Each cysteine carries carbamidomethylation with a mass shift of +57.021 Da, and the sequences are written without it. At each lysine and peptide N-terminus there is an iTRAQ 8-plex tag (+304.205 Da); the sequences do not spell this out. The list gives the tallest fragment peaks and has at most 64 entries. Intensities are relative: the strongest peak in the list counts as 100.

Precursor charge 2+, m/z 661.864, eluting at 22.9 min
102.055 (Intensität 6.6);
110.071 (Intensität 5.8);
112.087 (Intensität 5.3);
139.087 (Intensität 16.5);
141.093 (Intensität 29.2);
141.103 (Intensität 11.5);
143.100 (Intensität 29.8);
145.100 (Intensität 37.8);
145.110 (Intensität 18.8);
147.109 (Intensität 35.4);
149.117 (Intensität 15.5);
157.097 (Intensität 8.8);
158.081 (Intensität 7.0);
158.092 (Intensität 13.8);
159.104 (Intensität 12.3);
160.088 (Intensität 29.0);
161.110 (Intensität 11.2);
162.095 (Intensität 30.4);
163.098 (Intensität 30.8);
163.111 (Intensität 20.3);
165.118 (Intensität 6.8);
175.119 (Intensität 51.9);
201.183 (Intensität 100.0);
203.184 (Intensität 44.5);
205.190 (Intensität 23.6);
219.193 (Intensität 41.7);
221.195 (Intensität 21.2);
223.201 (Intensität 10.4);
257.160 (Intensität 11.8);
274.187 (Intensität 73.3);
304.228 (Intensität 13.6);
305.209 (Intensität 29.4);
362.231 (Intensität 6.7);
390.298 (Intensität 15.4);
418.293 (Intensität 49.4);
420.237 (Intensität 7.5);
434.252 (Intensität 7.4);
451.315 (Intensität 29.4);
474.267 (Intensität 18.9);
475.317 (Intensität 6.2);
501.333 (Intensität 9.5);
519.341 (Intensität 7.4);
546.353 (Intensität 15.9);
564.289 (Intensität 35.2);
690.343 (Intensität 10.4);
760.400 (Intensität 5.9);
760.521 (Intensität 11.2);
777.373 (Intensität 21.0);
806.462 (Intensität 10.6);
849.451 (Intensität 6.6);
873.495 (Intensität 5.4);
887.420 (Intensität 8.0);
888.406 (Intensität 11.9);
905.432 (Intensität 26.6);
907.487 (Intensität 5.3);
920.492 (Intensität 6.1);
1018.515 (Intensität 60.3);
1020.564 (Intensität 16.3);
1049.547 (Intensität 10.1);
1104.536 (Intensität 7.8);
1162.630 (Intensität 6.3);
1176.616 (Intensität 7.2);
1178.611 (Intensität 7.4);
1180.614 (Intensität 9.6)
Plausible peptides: {"LQSSEAEVR": "99%"}
PTMs: only the fixed ones; Molecular formula: C48[13C]7H95N16[15N]O20; Monoisotopic mass: 1321.7144 Da; Explained intensity: 29%; Backbone bonds with an ion: 7 of 8; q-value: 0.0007; Protein match: Ribosome-binding protein 1 (RRBP1, Q9P2E9); Species: Homo sapiens; Measured neutral mass: 1321.713 Da; Residues whose order the peaks leave open: S4-E5
Peak identities:
102.055 Imm-E
112.087 Imm-R-NH3
158.092 y1-NH3
175.119 y1
257.160 y2-NH3
274.187 y2
390.298 a1
418.293 b1
474.267 y4
546.353 b2
690.343 y6
777.373 y7
849.451 b5
887.420 y8-H2O
888.406 y8-NH3
905.432 y8
920.492 b6
1049.547 b7

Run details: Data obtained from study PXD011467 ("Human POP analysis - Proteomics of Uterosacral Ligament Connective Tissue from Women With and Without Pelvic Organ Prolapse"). Source organism: Homo sapiens. Protein cleavage by trypsin. The mass spectrometer was Q Exactive.